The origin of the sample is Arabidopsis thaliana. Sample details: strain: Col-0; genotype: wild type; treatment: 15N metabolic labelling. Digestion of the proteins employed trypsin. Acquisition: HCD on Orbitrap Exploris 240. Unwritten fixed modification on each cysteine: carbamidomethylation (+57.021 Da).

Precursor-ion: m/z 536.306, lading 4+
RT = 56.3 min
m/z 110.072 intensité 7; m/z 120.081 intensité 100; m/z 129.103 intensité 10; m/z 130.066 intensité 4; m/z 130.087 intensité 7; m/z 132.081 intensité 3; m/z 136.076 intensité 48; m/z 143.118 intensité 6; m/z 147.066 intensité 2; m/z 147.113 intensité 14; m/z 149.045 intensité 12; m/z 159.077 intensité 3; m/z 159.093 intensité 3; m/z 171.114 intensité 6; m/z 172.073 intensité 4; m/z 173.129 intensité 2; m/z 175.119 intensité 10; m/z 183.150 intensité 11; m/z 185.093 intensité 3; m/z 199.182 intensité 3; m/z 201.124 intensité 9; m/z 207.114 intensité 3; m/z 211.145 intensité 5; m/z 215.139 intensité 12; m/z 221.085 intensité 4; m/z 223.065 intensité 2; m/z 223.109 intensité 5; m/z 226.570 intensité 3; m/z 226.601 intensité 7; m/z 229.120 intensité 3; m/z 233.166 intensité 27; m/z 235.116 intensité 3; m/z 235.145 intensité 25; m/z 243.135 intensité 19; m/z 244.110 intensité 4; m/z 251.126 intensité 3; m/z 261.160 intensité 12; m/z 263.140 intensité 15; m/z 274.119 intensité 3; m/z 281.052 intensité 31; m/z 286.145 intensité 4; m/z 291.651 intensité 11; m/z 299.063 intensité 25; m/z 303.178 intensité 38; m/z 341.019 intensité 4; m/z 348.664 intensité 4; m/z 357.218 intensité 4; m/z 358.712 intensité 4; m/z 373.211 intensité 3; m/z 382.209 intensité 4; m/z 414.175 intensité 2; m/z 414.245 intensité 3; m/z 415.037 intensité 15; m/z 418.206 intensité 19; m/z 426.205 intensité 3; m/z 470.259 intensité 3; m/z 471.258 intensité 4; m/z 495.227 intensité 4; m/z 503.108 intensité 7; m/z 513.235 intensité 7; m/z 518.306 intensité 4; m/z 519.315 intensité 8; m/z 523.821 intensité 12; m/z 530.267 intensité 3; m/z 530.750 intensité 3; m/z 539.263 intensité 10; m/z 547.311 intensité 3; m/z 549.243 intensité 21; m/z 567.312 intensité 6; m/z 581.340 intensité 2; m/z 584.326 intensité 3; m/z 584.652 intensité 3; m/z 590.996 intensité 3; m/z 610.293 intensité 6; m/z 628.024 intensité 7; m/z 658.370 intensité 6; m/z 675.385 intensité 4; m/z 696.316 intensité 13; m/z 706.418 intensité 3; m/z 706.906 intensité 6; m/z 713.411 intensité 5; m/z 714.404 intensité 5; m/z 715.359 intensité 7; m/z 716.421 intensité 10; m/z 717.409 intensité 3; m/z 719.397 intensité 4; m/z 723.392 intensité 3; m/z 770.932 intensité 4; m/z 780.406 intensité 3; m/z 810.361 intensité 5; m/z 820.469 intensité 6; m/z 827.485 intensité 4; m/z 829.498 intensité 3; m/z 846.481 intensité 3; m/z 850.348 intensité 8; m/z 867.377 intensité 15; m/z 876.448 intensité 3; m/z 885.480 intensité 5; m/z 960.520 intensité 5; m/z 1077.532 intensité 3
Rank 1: LFLEVEHLDLRPIPPPEK - 99%
PTMs: none | Elemental formula: C101H160N24O27 | Calculated monoisotopic mass: 2141.1885 Da | Matched intensity: 28% | Bond coverage: 10 of 17 | Neutral mass: 2141.195 Da | Residues whose order the peaks leave open: L1-F2, L3-E4, H7-L8, L10-I13, P16-E17
Identified fragments:
* 110.072 = immonium H
* 120.081 = immonium F
* 129.103 = y(1)-H2O
* 130.066 = y(2)-NH3^2
* 130.087 = y(1)-NH3
* 147.113 = y(1)
* 233.166 = a(2)
* 261.160 = b(2)
* 373.211 = y(3)
* 470.259 = y(4)
* 523.821 = y(9)^2
* 547.311 = y(14)^3
* 567.312 = y(5)
* 581.340 = y(10)^2
* 628.024 = y(16)^3
* 706.418 = y(12)^2
* 723.392 = b(12)-NH3^2
* 770.932 = y(13)^2
* 820.469 = y(14)^2